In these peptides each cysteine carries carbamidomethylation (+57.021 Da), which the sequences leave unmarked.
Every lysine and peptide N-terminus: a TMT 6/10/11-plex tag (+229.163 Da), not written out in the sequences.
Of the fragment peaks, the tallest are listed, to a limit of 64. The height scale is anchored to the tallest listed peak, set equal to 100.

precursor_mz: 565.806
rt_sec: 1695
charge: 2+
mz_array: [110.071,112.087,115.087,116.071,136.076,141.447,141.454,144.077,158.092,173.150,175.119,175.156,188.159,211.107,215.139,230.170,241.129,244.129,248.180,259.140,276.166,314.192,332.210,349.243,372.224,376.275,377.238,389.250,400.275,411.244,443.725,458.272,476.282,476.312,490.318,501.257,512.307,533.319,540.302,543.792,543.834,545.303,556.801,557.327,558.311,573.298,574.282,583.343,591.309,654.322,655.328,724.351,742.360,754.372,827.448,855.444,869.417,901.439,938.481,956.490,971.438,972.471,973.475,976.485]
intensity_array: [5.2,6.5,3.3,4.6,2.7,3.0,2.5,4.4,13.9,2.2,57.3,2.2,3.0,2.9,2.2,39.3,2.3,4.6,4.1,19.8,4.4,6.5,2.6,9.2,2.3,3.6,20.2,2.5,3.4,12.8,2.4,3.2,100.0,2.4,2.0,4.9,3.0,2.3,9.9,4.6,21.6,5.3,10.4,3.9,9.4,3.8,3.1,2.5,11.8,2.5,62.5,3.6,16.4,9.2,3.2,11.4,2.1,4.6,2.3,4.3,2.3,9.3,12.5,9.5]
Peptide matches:
1) FYN[Deamidated]SLTR: confident
Mods: deamidation on N3
Monoisotopic mass: 1129.5971 Da
Share of listed intensity explained: 71%
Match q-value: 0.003
Protein match: Cysteine--tRNA ligase (cysS, A0ABX6NER0)
Organism: Oceanidesulfovibrio marinus
Measured neutral mass: 1129.597 Da
Assignments: 175.119 -> y1, 276.166 -> y2, 389.250 -> y3, 476.282 -> y4, 591.309 -> y5, 754.372 -> y6, 377.238 -> b1, 540.302 -> b2, 655.328 -> b3, 742.360 -> b4, 855.444 -> b5, 956.490 -> b6, 158.092 -> y1-NH3, 259.140 -> y2-NH3, 372.224 -> y3-NH3, 458.272 -> y4-H2O, 573.298 -> y5-H2O, 574.282 -> y5-NH3, 724.351 -> b4-H2O, 938.481 -> b6-H2O, 349.243 -> a1, 512.307 -> a2, 827.448 -> a5, 556.801 -> precursor-H2O++, 215.139 -> internal LT, 112.087 -> immonium R-NH3, 136.076 -> immonium Y, 230.170 -> intact tag

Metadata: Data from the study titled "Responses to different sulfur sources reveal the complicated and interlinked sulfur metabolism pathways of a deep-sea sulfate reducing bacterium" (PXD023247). Material from Oceanidesulfovibrio marinus was analysed. Recorded for this sample: run type: fraction series; strain: CS1; material: cells. The proteins underwent trypsin digestion. How were the spectra acquired? On Q Exactive Plus, using HCD.